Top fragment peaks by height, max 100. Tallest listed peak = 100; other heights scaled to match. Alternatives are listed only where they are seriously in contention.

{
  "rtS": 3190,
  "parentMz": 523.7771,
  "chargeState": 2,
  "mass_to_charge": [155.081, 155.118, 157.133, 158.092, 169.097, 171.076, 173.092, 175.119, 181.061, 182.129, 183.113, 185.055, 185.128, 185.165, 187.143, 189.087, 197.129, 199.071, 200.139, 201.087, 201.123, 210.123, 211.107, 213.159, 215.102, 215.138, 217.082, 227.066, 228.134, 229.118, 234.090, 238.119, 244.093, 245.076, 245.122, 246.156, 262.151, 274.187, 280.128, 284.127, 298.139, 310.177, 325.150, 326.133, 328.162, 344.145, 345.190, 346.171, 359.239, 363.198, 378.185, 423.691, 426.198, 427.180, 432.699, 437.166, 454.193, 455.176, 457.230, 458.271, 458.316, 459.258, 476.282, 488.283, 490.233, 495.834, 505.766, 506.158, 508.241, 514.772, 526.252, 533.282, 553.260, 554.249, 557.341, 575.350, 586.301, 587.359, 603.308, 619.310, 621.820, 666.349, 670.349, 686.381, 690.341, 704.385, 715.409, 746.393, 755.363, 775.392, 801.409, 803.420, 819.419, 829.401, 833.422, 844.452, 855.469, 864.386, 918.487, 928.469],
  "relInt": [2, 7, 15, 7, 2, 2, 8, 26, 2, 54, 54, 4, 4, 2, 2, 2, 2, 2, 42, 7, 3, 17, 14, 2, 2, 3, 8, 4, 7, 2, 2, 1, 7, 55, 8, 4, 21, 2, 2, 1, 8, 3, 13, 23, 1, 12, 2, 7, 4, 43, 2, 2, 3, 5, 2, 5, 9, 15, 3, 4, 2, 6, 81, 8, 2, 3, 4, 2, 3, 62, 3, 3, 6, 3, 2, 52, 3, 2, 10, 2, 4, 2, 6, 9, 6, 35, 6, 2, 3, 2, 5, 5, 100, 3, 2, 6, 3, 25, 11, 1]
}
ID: QVDEVLTSR (very strong)
PTMs: none; Molecular formula: C43H75N13O17; Monoisotopic mass: 1045.5404 Da; Precursor mass error: -0.7 ppm; Explained intensity: 65%; Bond coverage: 7 of 8; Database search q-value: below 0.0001; From protein: Transcriptional regulator, CarD family (SPO1420, Q5LTJ4); Residues: 159-167; Order not fixed by the main ion series: D3-E4
Identified fragments:
158.09	y1-NH3
171.08	int TS-H2O
175.12	y1
185.17	int VL-CO
187.14	int LT-CO
189.09	int TS
197.13	int LT-H2O
200.14	a2
201.12	int EV-CO
210.12	b2-H2O
211.11	b2-NH3
213.16	int VL
215.10	int VD
215.14	int LT
217.08	int DE-CO
227.07	int DE-H2O
228.13	b2
229.12	int EV
245.08	int DE
245.12	y2-NH3
262.15	y2
325.15	b3-H2O
326.13	b3-NH3
344.15	int VDE
345.19	y3-H2O
346.17	y3-NH3
363.20	y3
454.19	b4-H2O
455.18	b4-NH3
457.23	int DEVL
458.27	y4-H2O
459.26	y4-NH3
476.28	y4
514.77	parent-H2O²⁺
553.26	b5-H2O
554.25	b5-NH3
557.34	y5-H2O
575.35	y5
666.35	b6-H2O
686.38	y6-H2O
801.41	y7-H2O
819.42	y7
918.49	y8
Another precursor seems to contribute: ALC(+57.02)TDEIAR (2+), giving b2 185.13, y2 246.16, y3 359.24, y4 488.28, y5 603.31, y7 864.39

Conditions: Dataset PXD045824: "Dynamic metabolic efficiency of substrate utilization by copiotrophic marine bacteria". Species in the dataset: Alteromonas macleodii and Ruegeria pomeroyi DSS-3. Experimental condition: strain: DSS-3; material: cells; medium: acetate. Peptides were produced with trypsin as the protease. Instrument = Orbitrap Fusion.